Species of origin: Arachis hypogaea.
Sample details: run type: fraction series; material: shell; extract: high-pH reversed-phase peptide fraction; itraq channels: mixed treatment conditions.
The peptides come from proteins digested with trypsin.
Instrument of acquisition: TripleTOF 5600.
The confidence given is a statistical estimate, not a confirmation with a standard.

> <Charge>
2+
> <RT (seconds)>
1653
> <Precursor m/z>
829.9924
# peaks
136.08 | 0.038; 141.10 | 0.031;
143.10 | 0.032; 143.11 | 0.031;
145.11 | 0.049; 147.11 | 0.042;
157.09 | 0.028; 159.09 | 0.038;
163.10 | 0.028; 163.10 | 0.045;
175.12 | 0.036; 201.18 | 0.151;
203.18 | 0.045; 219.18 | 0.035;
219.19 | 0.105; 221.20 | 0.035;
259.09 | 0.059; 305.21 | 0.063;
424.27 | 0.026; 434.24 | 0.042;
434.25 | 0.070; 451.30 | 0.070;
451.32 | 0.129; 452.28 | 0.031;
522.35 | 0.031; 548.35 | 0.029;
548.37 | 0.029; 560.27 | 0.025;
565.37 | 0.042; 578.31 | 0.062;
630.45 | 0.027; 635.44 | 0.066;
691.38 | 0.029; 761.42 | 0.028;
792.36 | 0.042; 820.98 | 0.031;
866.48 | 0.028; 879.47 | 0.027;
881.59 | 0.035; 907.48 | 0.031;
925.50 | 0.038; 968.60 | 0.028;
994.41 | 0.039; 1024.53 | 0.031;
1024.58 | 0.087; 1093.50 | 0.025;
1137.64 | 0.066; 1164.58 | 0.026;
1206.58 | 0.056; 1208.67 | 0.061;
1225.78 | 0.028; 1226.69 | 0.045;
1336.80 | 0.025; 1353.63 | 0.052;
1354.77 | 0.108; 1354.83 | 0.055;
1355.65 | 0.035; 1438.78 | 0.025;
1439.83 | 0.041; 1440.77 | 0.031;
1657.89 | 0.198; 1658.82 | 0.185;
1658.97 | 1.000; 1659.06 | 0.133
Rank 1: [+304.2054]-EGSLSFVLAK[+304.2054]
How sure: confident
Modified residues: an iTRAQ 8-plex tag on the N-terminus and an iTRAQ 8-plex tag on K10; Chemical formula: C62[13C]14H127N17[15N]2O21; Calculated mass: 1657.9864 Da; Precursor mass error: -9.7 ppm; Explained intensity: 18%; Cleavages seen: 8 of 9; Observed mass: 1657.970 Da
Peaks accounted for: b1 at 434.25, y1 at 451.32, y2 at 522.35, b3 at 578.31, y3 at 635.44, b4 at 691.38, p-H2O++ at 820.98, y5 at 881.59, b6-H2O at 907.48, b6 at 925.50, y6 at 968.60, b7 at 1024.58, b8 at 1137.64, b9 at 1208.67